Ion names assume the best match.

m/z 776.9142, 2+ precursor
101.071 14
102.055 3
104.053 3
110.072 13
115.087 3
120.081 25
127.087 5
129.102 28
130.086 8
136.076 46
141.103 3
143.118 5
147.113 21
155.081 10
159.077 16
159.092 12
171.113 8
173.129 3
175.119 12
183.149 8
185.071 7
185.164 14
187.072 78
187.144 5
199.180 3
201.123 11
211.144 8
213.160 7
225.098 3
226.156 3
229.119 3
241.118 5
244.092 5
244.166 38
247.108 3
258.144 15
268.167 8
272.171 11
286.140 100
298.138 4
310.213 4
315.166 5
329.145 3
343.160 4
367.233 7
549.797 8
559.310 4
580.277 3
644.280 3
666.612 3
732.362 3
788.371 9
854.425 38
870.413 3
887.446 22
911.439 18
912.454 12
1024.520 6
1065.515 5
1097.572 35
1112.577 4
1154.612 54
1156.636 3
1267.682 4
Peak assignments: y1 +K (147.11); y2 +P (244.17); y5 +TVD (559.31); y7 +ND (788.37); y8 +V (887.45); y10 +PI (1097.57); y11 +G (1154.61); y12 +I (1267.68); b2 +DA (187.07); b3 +V (286.14); y1-H2O (129.10); y1-NH3 (130.09); y2-H2O (226.16); y8-NH3 (870.41); a2 (159.08); a3 (258.14); int GP-CO (127.09); int AV-CO (143.12); int GP (155.08); int AV (171.11); int TV-CO (173.13); int PI-CO (183.15); int VI-CO (185.16); int TV (201.12); int PI (211.14); int VI (213.16); int IGP (268.17); int PIV (310.21); int VND (329.15); int VIGP (367.23)
Proposed peptides:
#1 DAVIGPIVNDTVDPK - very high, 99%
Modified residues: none | Elemental formula: C68H113N17O24 | Monoisotopic mass: 1551.8144 Da | Error: -0.4 ppm | Explained intensity: 64% | Species: Trypanosoma brucei | Order not shown by the fragments: D1-A2, P6-I7, N9-D10, T11-D13

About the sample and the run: Species sampled: Trypanosoma brucei. Sample conditions: material: cells; time: bloodstream form. The protease used was trypsin. Spectra from Q Exactive. Multiply charged fragments may be listed at their singly charged m/z, since the data were charge-deconvoluted.